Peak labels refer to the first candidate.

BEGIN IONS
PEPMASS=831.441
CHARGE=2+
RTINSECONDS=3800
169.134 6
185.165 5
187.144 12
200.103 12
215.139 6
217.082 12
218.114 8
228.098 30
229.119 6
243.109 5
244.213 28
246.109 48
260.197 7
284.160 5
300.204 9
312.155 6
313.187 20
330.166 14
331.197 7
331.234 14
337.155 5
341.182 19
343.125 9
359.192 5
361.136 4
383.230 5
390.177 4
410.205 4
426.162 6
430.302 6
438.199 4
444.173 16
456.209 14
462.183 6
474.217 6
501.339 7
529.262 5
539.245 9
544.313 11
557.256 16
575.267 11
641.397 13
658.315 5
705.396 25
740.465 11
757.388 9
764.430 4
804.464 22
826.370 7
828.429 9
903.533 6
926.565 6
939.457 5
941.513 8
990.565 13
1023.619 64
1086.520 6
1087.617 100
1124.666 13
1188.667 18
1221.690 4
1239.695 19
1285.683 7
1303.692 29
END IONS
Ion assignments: 260.197 [y2 +LK] | 331.234 [y3 +A] | 430.302 [y4 +V] | 501.339 [y5 +A] | 705.396 [y7 +GM(ox)] | 804.464 [y8 +V] | 903.533 [y9 +V] | 990.565 [y10 +S] | 1087.617 [y11 +P] | 544.313 [y11^2+] | 1188.667 [y12 +T] | 1303.692 [y13 +D] | 246.109 [b3 +SGT] | 359.192 [b4 +I] | 474.217 [b5 +D] | 575.267 [b6 +T] | 641.397 [y7-CH4SO] | 740.465 [y8-CH4SO] | 926.565 [y10-CH4SO] | 1023.619 [y11-CH4SO] | 1124.666 [y12-CH4SO] | 1239.695 [y13-CH4SO] | 1285.683 [y13-H2O] | 228.098 [b3-H2O] | 341.182 [b4-H2O] | 456.209 [b5-H2O] | 557.256 [b6-H2O] | 218.114 [a3] | 331.197 [a4] | 187.144 [internal TI-CO] | 215.139 [internal TI] | 217.082 [internal DT] | 229.119 [internal ID] | 284.160 [internal PSV] | 312.155 [internal TID-H2O] | 330.166 [internal TID] | 383.230 [internal PSVV]
Best candidate: SGTIDTPSVVGM(ox)AVALK
Estimated probability: 0.99
Calculated monoisotopic mass: 1660.8706 Da; Bond coverage: 12 of 16; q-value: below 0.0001; Precursor neutral mass: 1660.867 Da; Order taken from the database: S1-T3, G11-M12, L16-K17

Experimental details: Material from Entamoeba histolytica HM-1:IMSS was analysed. The protease used was trypsin. MS/MS acquired on Orbitrap Fusion Lumos.